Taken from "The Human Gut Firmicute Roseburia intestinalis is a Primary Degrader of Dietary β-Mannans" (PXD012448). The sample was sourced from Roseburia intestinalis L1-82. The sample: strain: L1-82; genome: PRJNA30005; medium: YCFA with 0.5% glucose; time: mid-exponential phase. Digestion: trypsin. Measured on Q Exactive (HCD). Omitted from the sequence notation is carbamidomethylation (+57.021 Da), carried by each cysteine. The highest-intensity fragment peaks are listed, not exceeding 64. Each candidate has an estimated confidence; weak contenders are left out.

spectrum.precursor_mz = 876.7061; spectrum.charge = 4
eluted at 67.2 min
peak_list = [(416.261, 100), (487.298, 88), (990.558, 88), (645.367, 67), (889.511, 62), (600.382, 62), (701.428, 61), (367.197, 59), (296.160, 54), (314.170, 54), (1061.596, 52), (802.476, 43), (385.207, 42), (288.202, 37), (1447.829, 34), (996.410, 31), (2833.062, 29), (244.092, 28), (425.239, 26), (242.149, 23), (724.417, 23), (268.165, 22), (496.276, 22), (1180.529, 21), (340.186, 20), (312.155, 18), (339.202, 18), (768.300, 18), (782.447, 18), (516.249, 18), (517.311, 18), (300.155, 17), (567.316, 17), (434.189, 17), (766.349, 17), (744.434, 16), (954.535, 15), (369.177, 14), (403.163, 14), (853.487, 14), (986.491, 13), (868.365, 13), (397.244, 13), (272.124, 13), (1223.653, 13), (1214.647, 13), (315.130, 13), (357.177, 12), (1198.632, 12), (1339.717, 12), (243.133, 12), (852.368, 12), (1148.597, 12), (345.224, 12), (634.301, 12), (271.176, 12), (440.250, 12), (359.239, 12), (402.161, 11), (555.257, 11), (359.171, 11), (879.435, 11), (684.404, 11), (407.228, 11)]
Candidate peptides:
- EALAMGADEAVLVTDRVLGGADTWATSTTIAGALR isolated at M+1 | 35%
Measured neutral mass: 3502.795 Da (M+1 peak)
Interpreted peaks:
288.202,y2 +LR
359.239,y3 +A
416.261,y4 +G
487.298,y5 +A
600.382,y6 +I
701.428,y7 +T
802.476,y8 +T
889.511,y9 +S
990.558,y10 +T
1061.596,y11 +A
314.170,b3 +EAL
385.207,b4 +A
516.249,b5 +M
271.176,y2-NH3
684.404,y7-NH3
1214.647,y24-NH3(2+)
296.160,b3-H2O
367.197,b4-H2O
555.257,b6-H2O
242.149,internal IAG
244.092,internal GAD
300.155,internal EAV
359.171,internal TWA
403.163,internal DTW